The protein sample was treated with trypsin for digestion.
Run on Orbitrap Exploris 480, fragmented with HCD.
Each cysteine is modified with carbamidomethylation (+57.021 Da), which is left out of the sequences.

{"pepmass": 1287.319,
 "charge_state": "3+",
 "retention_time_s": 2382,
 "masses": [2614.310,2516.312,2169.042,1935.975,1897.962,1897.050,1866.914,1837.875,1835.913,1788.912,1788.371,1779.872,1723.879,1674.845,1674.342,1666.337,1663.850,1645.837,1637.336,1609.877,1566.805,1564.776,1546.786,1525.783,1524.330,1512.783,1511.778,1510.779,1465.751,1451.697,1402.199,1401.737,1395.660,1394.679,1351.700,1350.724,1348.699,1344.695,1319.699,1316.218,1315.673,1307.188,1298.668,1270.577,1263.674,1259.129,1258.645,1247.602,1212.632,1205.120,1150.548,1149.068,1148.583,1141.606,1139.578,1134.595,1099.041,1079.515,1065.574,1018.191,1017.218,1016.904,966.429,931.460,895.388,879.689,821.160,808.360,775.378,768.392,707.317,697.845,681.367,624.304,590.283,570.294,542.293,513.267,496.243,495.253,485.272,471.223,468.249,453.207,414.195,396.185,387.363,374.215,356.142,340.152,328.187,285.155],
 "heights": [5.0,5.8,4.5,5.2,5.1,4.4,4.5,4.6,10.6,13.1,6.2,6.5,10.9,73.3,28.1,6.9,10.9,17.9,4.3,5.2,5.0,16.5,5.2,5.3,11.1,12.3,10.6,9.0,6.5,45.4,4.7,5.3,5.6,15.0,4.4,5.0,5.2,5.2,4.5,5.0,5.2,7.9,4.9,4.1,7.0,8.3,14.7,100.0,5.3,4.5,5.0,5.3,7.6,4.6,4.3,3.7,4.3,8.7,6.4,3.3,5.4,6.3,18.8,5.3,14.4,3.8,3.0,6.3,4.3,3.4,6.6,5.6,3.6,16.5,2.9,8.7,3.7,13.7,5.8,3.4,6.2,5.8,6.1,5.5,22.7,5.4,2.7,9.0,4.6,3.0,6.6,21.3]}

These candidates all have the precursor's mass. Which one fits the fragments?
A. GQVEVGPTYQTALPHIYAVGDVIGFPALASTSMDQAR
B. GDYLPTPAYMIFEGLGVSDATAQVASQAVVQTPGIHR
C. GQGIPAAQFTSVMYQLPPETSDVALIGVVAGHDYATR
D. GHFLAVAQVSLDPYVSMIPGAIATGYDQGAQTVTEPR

A, sequence GQVEVGPTYQTALPHIYAVGDVIGFPALASTSMDQAR. Matched ions (b and y): 33 for A, 1 for B, 5 for C and 0 for D.

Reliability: firm, 99%
What each peak is: {"y3 +QAR": 374.215, "y6 +SMD": 707.317, "y7 +T": 808.360, "y8 +S": 895.388, "y9 +A": 966.429, "y10 +L": 1079.515, "y11 +A": 1150.548, "y12 +P": 1247.602, "y12++": 624.304, "y13 +F": 1394.679, "y13++": 697.845, "y14 +G": 1451.697, "y15 +I": 1564.776, "y16 +V": 1663.850, "y18 +GD": 1835.913, "y21 +YAV": 2169.042, "y24++ +PHI": 1258.645, "y29++": 1546.786, "y31++ +PT": 1645.837, "y32++ +G": 1674.342, "y33++ +V": 1723.879, "y34++ +E": 1788.371, "b3 +GQV": 285.155, "b4 +E": 414.195, "b5 +V": 513.267, "b6 +G": 570.294, "b8 +PT": 768.392, "b9 +Y": 931.460, "b13": 1344.695, "b21++": 1099.041, "b22++ +V": 1148.583, "b23++ +I": 1205.120, "b25++ +GF": 1307.188, "y4-H2O": 471.223, "y31-NH3++": 1637.336, "y34-NH3++": 1779.872, "b4-H2O": 396.185, "b5-H2O": 495.253, "b5-NH3": 496.243, "b16-NH3": 1674.845, "b22-H2O++": 1139.578, "b25-NH3++": 1298.668, "a5": 485.272, "a6": 542.293, "internal-VEV": 328.187}